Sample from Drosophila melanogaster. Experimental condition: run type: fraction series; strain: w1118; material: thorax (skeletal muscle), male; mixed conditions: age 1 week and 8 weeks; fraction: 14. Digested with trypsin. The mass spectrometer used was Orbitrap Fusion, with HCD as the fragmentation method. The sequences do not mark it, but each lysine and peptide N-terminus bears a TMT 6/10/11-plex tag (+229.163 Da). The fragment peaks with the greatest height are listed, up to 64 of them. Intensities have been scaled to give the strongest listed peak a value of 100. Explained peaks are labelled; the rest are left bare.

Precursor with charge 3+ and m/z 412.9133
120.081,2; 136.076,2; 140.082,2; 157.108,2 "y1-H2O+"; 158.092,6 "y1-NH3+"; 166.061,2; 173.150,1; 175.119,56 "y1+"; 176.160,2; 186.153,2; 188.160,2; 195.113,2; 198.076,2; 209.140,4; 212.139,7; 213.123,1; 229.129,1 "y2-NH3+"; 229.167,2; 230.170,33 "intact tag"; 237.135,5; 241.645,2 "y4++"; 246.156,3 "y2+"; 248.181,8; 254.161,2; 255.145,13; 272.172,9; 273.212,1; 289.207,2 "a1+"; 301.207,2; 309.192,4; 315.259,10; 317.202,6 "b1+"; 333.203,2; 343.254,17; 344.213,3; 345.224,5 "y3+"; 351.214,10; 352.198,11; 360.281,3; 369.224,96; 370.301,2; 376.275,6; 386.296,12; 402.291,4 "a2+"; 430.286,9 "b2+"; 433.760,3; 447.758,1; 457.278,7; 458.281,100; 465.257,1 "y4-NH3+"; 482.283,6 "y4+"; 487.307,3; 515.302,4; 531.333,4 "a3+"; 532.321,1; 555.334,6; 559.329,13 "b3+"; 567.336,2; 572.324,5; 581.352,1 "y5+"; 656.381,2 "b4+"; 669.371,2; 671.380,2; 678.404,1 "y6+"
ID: SIEPVHVAR
P(correct): 0.99
Molecular formula: C52[13C]4H94N15[15N]O15; Monoisotopic mass: 1235.7189 Da; Error: -0.7 ppm; Matched intensity: 29%; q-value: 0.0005; Order not fixed by the main ion series: none